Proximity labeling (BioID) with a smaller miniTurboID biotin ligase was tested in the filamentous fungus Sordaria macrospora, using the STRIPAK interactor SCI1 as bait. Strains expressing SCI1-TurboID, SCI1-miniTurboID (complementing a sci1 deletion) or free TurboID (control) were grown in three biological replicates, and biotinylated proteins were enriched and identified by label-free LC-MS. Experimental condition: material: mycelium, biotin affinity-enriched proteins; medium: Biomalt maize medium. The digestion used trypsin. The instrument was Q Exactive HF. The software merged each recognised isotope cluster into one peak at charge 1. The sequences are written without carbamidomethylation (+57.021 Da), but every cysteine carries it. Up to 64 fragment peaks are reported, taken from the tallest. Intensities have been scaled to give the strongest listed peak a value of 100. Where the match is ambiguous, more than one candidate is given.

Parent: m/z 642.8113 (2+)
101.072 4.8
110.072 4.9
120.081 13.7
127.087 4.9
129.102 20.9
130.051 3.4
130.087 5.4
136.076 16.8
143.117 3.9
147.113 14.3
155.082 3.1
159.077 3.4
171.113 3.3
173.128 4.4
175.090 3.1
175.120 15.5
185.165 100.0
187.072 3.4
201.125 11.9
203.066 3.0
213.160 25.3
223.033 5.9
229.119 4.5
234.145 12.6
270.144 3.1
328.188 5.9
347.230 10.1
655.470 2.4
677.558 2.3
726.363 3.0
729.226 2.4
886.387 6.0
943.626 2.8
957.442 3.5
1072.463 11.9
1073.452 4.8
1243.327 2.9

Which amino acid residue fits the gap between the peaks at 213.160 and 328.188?
The spacing of 115.028 matches aspartate (D), whose residue mass is 115.027.

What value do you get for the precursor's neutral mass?
1283.608 Da, calculated as (m/z − 1.00728) × 2.

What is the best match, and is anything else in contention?
VLDACDTYLSK (99%)

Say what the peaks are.
147.113 [y1], 234.145 [y2], 347.230 [y3], 726.363 [y6], 886.387 [y7], 957.442 [y8], 1072.463 [y9], 213.160 [b2], 328.188 [b3], 129.102 [y1-H2O], 130.087 [y1-NH3], 185.165 [a2], 159.077 [int DA-CO], 173.128 [int LS-CO], 187.072 [int DA], 201.125 [int LS], 229.119 [int LD], 136.076 [immonium Y]

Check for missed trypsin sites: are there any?
No, none.

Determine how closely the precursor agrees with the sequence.
Expected m/z 642.8107; deviation +1.0 ppm.